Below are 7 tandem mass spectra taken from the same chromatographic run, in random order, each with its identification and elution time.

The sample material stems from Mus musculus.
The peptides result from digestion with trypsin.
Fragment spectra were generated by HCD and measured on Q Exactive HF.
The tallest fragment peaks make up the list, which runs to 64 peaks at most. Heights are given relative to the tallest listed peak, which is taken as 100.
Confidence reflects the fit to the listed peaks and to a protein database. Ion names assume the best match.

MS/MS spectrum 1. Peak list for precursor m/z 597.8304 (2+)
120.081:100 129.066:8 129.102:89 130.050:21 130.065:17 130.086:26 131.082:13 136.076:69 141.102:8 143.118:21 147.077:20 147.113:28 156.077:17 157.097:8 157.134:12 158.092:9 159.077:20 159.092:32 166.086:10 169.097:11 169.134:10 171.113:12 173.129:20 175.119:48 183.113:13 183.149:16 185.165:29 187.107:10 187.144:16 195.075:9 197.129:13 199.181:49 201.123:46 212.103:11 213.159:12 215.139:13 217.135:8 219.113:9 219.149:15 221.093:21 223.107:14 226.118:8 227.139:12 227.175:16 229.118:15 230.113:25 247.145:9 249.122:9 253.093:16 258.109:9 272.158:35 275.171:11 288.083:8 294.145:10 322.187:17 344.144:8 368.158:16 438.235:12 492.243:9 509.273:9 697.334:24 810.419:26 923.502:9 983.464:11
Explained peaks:
| m/z | ion |
|---|---|
| 147.11 | y1 |
| 275.17 | y3 |
| 438.24 | y4 |
| 509.27 | y5 |
| 697.33 | y7 |
| 810.42 | y8 |
| 923.50 | y9 |
| 159.08 | b2 |
| 272.16 | b3 |
| 129.10 | y1-H2O |
| 130.09 | y1-NH3 |
| 201.12 | y2-NH3 |
| 492.24 | y5-NH3 |
| 131.08 | a2 |
| 136.08 | imm. Y |
Top candidate: SALIIGMAYGAK
Probability correct: 99%
Elution time: 42.0 minutes

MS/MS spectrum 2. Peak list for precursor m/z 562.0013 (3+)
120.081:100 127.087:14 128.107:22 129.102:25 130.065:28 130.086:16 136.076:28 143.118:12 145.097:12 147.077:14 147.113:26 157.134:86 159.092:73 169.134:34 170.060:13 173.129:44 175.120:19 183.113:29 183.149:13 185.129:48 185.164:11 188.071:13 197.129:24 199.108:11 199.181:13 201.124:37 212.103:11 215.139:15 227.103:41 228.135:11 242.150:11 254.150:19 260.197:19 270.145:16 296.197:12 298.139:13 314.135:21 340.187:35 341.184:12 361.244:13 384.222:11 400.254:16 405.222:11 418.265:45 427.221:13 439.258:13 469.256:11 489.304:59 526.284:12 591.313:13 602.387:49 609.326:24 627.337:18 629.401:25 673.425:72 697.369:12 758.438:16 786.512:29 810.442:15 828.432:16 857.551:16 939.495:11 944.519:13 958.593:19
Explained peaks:
| m/z | ion |
|---|---|
| 147.11 | y1 |
| 260.20 | y2 |
| 361.24 | y3 |
| 418.27 | y4 |
| 489.30 | y5 |
| 602.39 | y6 |
| 673.43 | y7 |
| 786.51 | y8 |
| 857.55 | y9 |
| 958.59 | y10 |
| 201.12 | b2 |
| 627.34 | b6 |
| 129.10 | y1-H2O |
| 130.09 | y1-NH3 |
| 400.25 | y4-H2O |
| 183.11 | b2-H2O |
| 270.15 | b3-H2O |
| 609.33 | b6-H2O |
| 173.13 | a2 |
| 242.15 | internal-IAG |
| 314.14 | internal-SPE |
| 340.19 | internal-PEI |
| 427.22 | internal-SPEI |
| 439.26 | internal-PEIV |
Top candidate: VTSPEIVTALAIAGTLK
Probability correct: 99%
Elution time: 62.7 minutes

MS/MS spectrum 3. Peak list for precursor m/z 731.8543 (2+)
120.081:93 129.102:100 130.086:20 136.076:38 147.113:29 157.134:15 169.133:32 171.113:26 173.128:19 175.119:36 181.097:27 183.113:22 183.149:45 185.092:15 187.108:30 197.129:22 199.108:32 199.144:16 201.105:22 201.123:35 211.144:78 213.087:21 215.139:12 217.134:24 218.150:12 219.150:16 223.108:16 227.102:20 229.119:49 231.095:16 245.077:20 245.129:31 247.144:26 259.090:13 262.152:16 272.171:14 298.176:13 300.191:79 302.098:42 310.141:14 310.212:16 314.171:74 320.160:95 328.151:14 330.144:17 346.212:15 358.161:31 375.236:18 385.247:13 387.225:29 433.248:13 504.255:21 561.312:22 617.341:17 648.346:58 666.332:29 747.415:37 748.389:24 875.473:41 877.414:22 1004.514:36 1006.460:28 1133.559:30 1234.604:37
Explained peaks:
| m/z | ion |
|---|---|
| 175.12 | y1 |
| 262.15 | y2 |
| 375.24 | y3 |
| 561.31 | y4 |
| 648.35 | y5 |
| 747.42 | y6 |
| 875.47 | y7 |
| 1004.51 | y8 |
| 1133.56 | y9 |
| 1234.60 | y10 |
| 666.33 | y11++ |
| 330.14 | b3 |
| 201.11 | a2 |
| 310.14 | internal-PTE-H2O |
| 328.15 | internal-PTE |
Top candidate: MPTEEQVSWLSR
Probability correct: 99%
Elution time: 42.0 minutes

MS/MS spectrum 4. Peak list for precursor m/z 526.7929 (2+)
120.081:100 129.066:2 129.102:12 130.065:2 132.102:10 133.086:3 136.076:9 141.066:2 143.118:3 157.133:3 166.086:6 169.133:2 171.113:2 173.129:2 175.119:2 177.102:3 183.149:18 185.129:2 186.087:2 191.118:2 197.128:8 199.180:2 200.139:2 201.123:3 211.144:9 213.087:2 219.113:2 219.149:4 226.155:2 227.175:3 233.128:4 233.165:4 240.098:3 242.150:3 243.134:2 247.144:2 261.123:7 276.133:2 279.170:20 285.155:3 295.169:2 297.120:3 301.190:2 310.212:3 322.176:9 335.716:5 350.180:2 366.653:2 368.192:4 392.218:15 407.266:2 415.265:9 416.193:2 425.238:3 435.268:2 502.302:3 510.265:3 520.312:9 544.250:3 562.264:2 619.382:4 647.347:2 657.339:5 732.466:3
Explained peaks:
| m/z | ion |
|---|---|
| 132.10 | y1 |
| 279.17 | y2 |
| 619.38 | y6 |
| 219.11 | b2 |
| 276.13 | b3 |
| 562.26 | b7 |
| 416.19 | b5-H2O |
| 544.25 | b7-H2O |
| 657.34 | b8-H2O |
| 191.12 | a2 |
| 129.07 | internal-AG |
| 143.12 | internal-GL-CO |
| 171.11 | internal-GL |
| 186.09 | internal-AGG |
| 219.15 | internal-VF-CO |
| 242.15 | internal-AGL |
| 247.14 | internal-VF |
| 120.08 | imm. F |
Top candidate: FAGGTAGLVFL
Probability correct: 99%
Elution time: 62.0 minutes

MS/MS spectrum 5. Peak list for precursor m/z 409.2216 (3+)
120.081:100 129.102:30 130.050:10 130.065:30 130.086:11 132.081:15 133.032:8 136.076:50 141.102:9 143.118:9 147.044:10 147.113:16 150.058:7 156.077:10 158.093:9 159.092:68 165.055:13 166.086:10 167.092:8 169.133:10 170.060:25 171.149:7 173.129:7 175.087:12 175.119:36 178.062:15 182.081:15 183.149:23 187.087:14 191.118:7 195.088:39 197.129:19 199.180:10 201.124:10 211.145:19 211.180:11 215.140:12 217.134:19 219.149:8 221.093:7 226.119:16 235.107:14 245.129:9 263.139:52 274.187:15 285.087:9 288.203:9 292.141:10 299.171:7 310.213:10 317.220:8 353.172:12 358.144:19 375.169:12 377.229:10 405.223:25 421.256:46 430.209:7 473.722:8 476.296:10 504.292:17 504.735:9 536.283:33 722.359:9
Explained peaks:
| m/z | ion |
|---|---|
| 175.12 | y1 |
| 274.19 | y2 |
| 421.26 | y3 |
| 536.28 | y4 |
| 722.36 | y5 |
| 195.09 | b2 |
| 292.14 | b3 |
| 405.22 | b4 |
| 504.29 | b5 |
| 158.09 | y1-NH3 |
| 353.17 | y5-NH3++ |
| 167.09 | a2 |
| 377.23 | a4 |
| 476.30 | a5 |
| 310.21 | internal-PLV |
| 120.08 | imm. F |
| 159.09 | imm. W |
Top candidate: GHPLVWDFVR
Probability correct: 99%
Elution time: 43.4 minutes

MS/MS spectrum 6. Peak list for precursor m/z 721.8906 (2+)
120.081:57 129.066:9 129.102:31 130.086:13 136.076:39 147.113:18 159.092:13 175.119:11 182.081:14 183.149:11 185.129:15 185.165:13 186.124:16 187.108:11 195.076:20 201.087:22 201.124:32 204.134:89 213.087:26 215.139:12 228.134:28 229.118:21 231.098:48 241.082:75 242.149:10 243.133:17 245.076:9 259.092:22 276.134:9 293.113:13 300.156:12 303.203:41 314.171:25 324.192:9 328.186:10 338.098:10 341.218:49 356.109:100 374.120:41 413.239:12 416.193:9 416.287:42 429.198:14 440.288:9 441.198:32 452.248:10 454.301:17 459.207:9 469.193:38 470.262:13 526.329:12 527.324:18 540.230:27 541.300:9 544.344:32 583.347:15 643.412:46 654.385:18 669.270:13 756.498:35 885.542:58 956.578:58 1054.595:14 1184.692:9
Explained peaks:
| m/z | ion |
|---|---|
| 147.11 | y1 |
| 204.13 | y2 |
| 303.20 | y3 |
| 416.29 | y4 |
| 544.34 | y5 |
| 643.41 | y6 |
| 756.50 | y7 |
| 885.54 | y8 |
| 956.58 | y9 |
| 1184.69 | y11 |
| 259.09 | b2 |
| 374.12 | b3 |
| 129.10 | y1-H2O |
| 130.09 | y1-NH3 |
| 186.12 | y2-H2O |
| 187.11 | y2-NH3 |
| 527.32 | y5-NH3 |
| 526.33 | y10-H2O++ |
| 241.08 | b2-H2O |
| 356.11 | b3-H2O |
| 469.19 | b4-H2O |
| 540.23 | b5-H2O |
| 669.27 | b6-H2O |
| 231.10 | a2 |
| 185.13 | internal-LA |
| 201.09 | internal-AE |
| 201.12 | internal-DL-CO |
| 215.14 | internal-EI-CO |
| 228.13 | internal-VQ |
| 229.12 | internal-DL |
| 242.15 | internal-QL |
| 243.13 | internal-EI |
| 245.08 | internal-ED |
| 300.16 | internal-DLA |
| 314.17 | internal-LAE |
| 341.22 | internal-IVQ |
| 413.24 | internal-AEIV |
| 429.20 | internal-EDLA |
| 440.29 | internal-VQLV |
| 454.30 | internal-IVQL |
| 470.26 | internal-EIVQ |
Top candidate: EEDLAEIVQLVGK
Probability correct: 99%
Elution time: 58.3 minutes

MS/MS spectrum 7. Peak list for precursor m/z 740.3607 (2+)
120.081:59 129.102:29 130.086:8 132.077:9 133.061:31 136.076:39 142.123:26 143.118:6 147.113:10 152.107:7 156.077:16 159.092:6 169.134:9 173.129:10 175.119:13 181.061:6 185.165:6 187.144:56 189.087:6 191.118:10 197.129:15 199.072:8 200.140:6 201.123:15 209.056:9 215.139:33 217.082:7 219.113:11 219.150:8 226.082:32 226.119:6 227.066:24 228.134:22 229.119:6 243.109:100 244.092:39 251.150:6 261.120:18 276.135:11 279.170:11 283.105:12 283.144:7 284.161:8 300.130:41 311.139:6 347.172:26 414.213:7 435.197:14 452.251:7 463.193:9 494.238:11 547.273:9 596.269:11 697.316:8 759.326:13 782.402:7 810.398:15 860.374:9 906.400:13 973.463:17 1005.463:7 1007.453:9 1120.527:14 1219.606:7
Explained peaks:
| m/z | ion |
|---|---|
| 133.06 | y1 |
| 261.12 | y2 |
| 215.14 | b2 |
| 810.40 | b7 |
| 973.46 | b8 |
| 1120.53 | b9 |
| 1219.61 | b10 |
| 243.11 | y2-H2O |
| 244.09 | y2-NH3 |
| 197.13 | b2-H2O |
| 284.16 | b3-H2O |
| 187.14 | a2 |
| 782.40 | a7 |
| 414.21 | internal-LHY |
| 120.08 | imm. F |
| 136.08 | imm. Y |
Top candidate: ITSEELHYFVQN
Probability correct: 95%
Elution time: 42.3 minutes